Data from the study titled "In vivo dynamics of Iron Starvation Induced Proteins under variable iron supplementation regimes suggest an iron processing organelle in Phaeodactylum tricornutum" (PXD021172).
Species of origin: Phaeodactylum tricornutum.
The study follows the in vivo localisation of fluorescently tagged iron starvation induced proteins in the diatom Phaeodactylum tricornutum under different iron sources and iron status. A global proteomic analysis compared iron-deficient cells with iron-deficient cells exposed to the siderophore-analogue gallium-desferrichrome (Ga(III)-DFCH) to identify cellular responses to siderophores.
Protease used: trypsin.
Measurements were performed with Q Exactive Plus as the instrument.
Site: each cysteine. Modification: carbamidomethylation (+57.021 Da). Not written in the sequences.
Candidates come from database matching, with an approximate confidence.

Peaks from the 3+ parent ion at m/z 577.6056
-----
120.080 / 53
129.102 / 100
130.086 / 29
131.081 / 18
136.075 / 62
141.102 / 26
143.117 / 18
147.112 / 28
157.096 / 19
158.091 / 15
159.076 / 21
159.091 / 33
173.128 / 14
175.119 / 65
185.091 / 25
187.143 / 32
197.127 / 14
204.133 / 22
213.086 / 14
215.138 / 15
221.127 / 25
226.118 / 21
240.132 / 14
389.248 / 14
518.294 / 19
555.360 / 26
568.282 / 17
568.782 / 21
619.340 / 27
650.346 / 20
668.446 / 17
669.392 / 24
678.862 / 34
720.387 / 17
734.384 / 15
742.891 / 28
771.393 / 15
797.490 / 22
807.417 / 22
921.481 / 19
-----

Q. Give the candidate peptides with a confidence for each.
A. DPACHETLSTTETLR (99%)

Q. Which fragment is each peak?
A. 175.12 [y1], 389.25 [y3], 518.29 [y4], 619.34 [y5], 720.39 [y6], 807.42 [y7], 213.09 [b2], 158.09 [y1-NH3], 185.09 [a2]

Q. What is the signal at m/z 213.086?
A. The signal at m/z 213.086 corresponds to b2, namely the first 2 residues (DP), charge 1+.